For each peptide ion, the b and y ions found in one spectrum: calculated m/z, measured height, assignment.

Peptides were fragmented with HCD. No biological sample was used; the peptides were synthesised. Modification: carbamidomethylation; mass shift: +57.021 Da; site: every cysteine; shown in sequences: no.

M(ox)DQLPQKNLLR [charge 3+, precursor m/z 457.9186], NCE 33
* 175.119 | 290 [y_1]
* 263.070 | 80 [b_2]
* 288.203 | 260 [y_2]
* 322.216 | 90 [y_5++]
* 386.245 | 30 [y_6++]
* 391.128 | 160 [b_3]
* 401.287 | 270 [y_3]
* 434.772 | 999 [y_7++]
* 491.314 | 190 [y_8++]
* 504.212 | 60 [b_4]
* 515.330 | 739 [y_4]
* 612.857 | 100 [y_10++]
* 643.425 | 450 [y_5]
* 771.484 | 160 [y_6]
* 868.536 | 350 [y_7]
* 981.620 | 30 [y_8]

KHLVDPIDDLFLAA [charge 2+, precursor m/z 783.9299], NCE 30
* 161.092 | 170 [y_2]
* 266.161 | 40 [b_2]
* 274.176 | 100 [y_3]
* 379.245 | 40 [b_3]
* 402.242 | 10 [b_7++]
* 421.245 | 30 [y_4]
* 459.756 | 20 [b_8++]
* 478.314 | 80 [b_4]
* 517.269 | 390 [b_9++]
* 573.811 | 719 [b_10++]
* 593.341 | 200 [b_5]
* 647.346 | 999 [b_11++]
* 690.393 | 50 [b_6]
* 703.888 | 589 [b_12++]
* 739.406 | 300 [b_13++]
* 803.477 | 60 [b_7]
* 918.504 | 50 [b_8]
* 974.519 | 10 [y_9]
* 1033.531 | 160 [b_9]
* 1146.615 | 340 [b_10]
* 1293.684 | 290 [b_11]
* 1406.768 | 30 [b_12]

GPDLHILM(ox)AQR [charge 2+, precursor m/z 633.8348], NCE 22
* 442.742 | 20 [y_7++]
* 499.284 | 30 [y_8++]
* 520.251 | 20 [b_5]
* 521.250 | 10 [y_4]
* 634.334 | 999 [y_5]
* 747.418 | 30 [y_6]
* 884.477 | 30 [y_7]

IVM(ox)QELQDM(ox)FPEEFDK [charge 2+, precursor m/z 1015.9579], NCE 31
* 147.113 | 70 [y_1]
* 213.160 | 160 [b_2]
* 262.140 | 180 [y_2]
* 360.195 | 310 [b_3]
* 409.208 | 260 [y_3]
* 488.254 | 80 [b_4]
* 538.251 | 160 [y_4]
* 617.296 | 250 [b_5]
* 651.271 | 50 [y_10++]
* 667.293 | 50 [y_5]
* 730.380 | 90 [b_6]
* 764.346 | 999 [y_6]
* 858.439 | 50 [b_7]
* 909.882 | 30 [y_14++]
* 911.415 | 240 [y_7]
* 973.466 | 40 [b_8]
* 1058.450 | 130 [y_8]
* 1120.501 | 40 [b_9]
* 1173.477 | 250 [y_9]
* 1267.570 | 20 [b_10]
* 1301.535 | 200 [y_10]
* 1414.620 | 210 [y_11]
* 1543.662 | 70 [y_12]